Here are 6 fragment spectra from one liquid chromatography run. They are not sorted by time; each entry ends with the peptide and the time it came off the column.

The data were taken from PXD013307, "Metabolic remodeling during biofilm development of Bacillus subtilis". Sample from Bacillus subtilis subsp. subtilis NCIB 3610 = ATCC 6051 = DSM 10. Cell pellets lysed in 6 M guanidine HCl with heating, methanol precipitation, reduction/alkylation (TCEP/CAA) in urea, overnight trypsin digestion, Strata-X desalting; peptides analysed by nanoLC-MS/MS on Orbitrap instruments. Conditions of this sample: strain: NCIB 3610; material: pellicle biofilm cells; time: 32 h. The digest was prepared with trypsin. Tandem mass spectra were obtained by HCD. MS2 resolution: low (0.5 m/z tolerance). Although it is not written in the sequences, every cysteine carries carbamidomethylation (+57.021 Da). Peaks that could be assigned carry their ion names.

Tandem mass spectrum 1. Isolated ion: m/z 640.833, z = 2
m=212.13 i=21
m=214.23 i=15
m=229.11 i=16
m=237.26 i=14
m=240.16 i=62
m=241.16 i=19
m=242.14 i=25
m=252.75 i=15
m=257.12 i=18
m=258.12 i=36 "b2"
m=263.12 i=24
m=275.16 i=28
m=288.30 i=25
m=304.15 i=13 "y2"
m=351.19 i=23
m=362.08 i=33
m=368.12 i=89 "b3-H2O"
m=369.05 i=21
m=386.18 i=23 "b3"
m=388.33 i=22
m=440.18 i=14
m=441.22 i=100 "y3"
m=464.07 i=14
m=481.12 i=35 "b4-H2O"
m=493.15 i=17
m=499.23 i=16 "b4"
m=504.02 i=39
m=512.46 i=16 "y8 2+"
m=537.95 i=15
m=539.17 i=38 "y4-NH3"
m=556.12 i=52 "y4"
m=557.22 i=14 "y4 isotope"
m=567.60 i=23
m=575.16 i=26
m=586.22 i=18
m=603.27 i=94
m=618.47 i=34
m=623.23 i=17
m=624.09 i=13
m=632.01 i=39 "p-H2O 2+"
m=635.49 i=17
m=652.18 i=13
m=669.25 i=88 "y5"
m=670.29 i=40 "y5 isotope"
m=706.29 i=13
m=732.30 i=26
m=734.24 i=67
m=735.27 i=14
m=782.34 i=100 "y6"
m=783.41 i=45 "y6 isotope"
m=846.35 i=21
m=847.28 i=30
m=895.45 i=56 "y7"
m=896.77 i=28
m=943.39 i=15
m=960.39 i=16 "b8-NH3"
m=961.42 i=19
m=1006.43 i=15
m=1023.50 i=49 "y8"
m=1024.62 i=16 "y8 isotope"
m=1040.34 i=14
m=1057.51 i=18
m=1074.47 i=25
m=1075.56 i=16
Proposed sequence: EQQLLLDHER (0.99)
Elution time: 26.2 minutes

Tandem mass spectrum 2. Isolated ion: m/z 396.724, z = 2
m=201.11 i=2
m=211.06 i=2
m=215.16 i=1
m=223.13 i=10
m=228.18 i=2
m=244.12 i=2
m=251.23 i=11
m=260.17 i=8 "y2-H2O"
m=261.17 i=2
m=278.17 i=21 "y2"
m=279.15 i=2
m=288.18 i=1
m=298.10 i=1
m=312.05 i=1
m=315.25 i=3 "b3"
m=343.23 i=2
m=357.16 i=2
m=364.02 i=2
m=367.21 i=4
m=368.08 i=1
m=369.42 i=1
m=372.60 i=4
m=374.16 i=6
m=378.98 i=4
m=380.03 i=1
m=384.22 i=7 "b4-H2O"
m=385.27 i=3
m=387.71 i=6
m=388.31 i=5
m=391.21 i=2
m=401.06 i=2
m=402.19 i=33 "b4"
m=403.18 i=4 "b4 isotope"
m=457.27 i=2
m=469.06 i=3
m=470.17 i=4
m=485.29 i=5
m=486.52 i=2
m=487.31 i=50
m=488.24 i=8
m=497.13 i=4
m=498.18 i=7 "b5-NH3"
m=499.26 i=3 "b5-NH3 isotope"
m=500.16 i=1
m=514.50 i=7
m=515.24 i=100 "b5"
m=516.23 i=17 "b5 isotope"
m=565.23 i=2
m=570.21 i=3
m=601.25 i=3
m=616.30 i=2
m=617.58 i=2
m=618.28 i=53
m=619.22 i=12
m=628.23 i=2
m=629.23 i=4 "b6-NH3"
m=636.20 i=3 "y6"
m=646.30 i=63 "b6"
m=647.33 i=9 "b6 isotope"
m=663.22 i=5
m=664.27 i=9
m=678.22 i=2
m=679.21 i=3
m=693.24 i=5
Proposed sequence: RASSLMK (0.95)
Elution time: 16.7 minutes

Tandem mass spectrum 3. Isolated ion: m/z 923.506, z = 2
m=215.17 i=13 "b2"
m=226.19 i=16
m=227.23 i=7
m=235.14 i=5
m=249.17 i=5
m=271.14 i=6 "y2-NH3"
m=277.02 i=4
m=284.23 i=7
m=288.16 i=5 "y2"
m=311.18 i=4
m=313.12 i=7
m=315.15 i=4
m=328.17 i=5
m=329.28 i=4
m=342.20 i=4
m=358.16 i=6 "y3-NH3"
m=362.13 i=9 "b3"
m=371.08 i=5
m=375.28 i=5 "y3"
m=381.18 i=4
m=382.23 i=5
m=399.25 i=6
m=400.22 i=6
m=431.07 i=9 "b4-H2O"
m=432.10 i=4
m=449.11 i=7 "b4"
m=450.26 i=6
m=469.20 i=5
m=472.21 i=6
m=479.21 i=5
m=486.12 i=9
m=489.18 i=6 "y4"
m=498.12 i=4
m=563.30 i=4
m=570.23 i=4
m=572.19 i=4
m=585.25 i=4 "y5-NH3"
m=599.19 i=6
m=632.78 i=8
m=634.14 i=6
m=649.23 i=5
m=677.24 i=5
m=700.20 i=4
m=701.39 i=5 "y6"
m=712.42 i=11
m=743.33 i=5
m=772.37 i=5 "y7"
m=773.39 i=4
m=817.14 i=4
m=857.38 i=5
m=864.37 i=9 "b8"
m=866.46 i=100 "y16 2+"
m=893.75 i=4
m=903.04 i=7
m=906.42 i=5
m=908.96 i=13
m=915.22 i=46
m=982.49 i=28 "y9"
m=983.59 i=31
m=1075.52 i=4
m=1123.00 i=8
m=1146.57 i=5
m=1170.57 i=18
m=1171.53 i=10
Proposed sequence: DVFSMGARPIAVLNSLR (0.99)
Elution time: 55.6 minutes

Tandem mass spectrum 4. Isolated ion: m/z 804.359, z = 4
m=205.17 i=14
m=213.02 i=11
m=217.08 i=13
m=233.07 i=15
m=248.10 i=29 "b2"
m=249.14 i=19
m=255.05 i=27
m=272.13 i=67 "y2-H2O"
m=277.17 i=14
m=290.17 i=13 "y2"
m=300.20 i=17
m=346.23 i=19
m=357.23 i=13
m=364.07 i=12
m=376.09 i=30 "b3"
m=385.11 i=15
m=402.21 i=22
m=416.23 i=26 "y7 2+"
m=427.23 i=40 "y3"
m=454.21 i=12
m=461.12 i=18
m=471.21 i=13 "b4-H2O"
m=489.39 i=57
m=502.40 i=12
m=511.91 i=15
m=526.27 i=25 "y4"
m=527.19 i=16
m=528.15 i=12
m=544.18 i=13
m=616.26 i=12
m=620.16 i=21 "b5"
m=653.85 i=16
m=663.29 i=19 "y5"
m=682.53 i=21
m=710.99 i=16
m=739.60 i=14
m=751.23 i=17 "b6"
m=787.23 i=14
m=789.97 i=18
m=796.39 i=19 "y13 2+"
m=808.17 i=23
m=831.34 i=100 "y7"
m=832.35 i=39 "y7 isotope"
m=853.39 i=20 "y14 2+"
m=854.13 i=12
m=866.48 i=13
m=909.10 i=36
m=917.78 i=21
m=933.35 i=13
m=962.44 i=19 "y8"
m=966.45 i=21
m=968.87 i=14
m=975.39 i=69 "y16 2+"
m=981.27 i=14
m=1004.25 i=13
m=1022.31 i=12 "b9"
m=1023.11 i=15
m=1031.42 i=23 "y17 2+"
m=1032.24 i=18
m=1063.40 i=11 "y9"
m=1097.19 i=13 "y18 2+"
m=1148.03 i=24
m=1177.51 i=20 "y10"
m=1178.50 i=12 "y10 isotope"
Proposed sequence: SCQLMMGITMLDQNNNWNTMPAHVHDR (0.99)
Elution time: 50.9 minutes

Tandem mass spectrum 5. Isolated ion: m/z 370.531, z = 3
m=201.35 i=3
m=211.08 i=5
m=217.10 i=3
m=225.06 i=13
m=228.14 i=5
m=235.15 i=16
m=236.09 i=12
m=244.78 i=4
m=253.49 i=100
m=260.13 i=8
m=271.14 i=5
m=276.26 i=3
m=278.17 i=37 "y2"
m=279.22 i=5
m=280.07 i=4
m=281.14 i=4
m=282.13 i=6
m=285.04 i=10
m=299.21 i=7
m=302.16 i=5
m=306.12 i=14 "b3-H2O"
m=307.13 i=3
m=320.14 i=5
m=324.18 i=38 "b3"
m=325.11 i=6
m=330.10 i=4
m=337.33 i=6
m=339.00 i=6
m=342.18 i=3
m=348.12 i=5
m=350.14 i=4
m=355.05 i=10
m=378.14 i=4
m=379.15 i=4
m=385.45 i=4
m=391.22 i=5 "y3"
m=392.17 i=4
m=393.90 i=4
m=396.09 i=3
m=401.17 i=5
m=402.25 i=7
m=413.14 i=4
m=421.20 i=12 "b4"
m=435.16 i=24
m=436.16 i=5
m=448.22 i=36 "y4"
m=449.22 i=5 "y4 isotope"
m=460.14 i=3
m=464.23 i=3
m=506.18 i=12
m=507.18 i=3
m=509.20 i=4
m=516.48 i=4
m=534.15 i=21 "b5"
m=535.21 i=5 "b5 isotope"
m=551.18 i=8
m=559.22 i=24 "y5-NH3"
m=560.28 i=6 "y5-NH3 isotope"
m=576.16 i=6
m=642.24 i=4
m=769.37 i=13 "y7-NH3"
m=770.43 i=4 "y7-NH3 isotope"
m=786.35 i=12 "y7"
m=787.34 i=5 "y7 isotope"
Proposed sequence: ADHPIQGLMK (0.99)
Elution time: 26.3 minutes

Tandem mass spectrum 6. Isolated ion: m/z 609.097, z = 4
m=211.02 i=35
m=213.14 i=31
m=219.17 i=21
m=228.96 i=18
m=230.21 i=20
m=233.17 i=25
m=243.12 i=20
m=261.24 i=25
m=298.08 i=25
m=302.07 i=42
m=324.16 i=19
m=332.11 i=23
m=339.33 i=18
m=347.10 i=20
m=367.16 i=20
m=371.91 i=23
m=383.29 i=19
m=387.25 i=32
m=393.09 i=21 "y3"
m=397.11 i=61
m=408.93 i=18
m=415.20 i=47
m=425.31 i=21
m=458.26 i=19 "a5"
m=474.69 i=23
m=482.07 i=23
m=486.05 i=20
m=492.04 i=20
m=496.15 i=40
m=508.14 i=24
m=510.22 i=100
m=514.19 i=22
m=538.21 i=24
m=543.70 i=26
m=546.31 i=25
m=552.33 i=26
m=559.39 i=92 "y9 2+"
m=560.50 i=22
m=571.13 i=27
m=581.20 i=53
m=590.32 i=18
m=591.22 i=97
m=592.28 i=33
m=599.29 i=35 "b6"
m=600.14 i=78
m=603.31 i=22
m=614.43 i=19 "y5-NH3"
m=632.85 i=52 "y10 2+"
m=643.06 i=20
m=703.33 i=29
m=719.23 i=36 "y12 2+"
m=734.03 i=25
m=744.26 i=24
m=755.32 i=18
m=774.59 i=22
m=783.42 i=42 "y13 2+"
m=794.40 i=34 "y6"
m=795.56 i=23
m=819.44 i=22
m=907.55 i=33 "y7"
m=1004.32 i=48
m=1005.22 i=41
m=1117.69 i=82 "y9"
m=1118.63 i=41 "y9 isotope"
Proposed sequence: LAPFGIVGLETAFPLLYTHFVK (0.99)
Elution time: 73.5 minutes